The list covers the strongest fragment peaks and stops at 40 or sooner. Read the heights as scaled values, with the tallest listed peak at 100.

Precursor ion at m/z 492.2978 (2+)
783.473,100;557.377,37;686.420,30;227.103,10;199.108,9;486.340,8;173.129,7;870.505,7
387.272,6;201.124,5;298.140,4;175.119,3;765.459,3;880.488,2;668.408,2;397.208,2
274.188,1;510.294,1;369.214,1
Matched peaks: 175.12: y1 | 274.19: y2 | 387.27: y3 | 486.34: y4 | 557.38: y5 | 686.42: y6 | 783.47: y7 | 870.51: y8 | 201.12: b2 | 668.41: y6-H2O | 765.46: y7-H2O | 173.13: a2 | 199.11: internal-PE-CO | 227.10: internal-PE | 298.14: internal-PEA | 397.21: internal-PEAV | 510.29: internal-PEAVL
Leading candidate: LSPEAVLVR
Reliability: 0.99
Formula: C44H78N12O13 | Error: -0.1 ppm | Share of listed intensity explained: 99% | Cleavages seen: 8 of 8 | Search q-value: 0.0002

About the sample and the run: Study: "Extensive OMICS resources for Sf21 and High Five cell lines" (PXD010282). Species in the dataset: Spodoptera frugiperda and Trichoplusia ni. The digesting enzyme was trypsin. Fragments with a clear isotope pattern were recalculated as singly charged ions.